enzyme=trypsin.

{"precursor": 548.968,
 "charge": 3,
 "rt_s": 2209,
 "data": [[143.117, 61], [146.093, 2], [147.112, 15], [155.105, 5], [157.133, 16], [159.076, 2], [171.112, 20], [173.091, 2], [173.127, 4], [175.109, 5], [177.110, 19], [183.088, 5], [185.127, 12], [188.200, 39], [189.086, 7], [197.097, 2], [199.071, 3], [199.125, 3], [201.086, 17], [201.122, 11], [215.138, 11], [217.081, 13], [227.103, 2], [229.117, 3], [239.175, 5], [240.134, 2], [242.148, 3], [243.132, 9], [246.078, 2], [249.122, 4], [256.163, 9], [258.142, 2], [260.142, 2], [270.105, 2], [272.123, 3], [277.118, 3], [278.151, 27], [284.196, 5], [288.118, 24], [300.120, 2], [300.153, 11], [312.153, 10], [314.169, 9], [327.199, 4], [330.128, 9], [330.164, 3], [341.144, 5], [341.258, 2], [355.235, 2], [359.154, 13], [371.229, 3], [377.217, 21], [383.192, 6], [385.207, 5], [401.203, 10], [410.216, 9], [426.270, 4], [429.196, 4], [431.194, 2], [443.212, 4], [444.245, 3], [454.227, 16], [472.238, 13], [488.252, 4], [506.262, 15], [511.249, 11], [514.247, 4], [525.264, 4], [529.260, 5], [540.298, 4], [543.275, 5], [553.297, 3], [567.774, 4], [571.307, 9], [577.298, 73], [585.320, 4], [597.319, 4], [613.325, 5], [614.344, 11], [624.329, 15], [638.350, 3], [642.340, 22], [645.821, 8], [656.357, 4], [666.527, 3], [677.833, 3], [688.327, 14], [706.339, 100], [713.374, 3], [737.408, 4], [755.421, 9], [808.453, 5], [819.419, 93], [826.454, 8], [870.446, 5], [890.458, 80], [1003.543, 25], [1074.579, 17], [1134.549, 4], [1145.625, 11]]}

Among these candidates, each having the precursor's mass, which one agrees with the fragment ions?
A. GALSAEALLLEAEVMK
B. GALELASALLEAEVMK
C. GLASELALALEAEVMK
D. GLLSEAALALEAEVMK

Answer: D
b and y ions matched to peaks: 12 for A, 13 for B, 17 for C and 19 for D.

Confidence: 0.99
Labelled peaks:
m/z 147.112: y1
m/z 278.151: y2
m/z 377.217: y3
m/z 506.262: y4
m/z 577.298: y5
m/z 706.339: y6
m/z 819.419: y7
m/z 410.216: y7(2+)
m/z 890.458: y8
m/z 1003.543: y9
m/z 1074.579: y10
m/z 1145.625: y11
m/z 171.112: b2
m/z 284.196: b3
m/z 371.229: b4
m/z 571.307: b6
m/z 642.340: b7
m/z 755.421: b8
m/z 826.454: b9
m/z 260.142: y2-H2O
m/z 488.252: y4-H2O
m/z 688.327: y6-H2O
m/z 401.203: y7-H2O(2+)
m/z 553.297: b6-H2O
m/z 624.329: b7-H2O
m/z 737.408: b8-H2O
m/z 808.453: b9-H2O
m/z 143.117: a2
m/z 614.344: a7
m/z 157.133: internal-AL-CO
m/z 173.091: internal-EA-CO
m/z 173.127: internal-LS-CO
m/z 185.127: internal-AL
m/z 189.086: internal-SE-CO
m/z 199.071: internal-SE-H2O
m/z 201.086: internal-EA
m/z 201.122: internal-LS
m/z 215.138: internal-LE-CO
m/z 217.081: internal-SE
m/z 229.117: internal-EV
m/z 243.132: internal-LE
m/z 256.163: internal-AAL
m/z 270.105: internal-SEA-H2O
m/z 272.123: internal-EAA
m/z 288.118: internal-SEA
m/z 300.153: internal-AEV
m/z 312.153: internal-LSE-H2O
m/z 314.169: internal-ALE
m/z 327.199: internal-AALA
m/z 330.128: internal-EAE
m/z 330.164: internal-LSE
m/z 359.154: internal-SEAA
m/z 385.207: internal-EAAL
m/z 429.196: internal-EAEV
m/z 431.194: internal-AEVM
m/z 443.212: internal-LEAE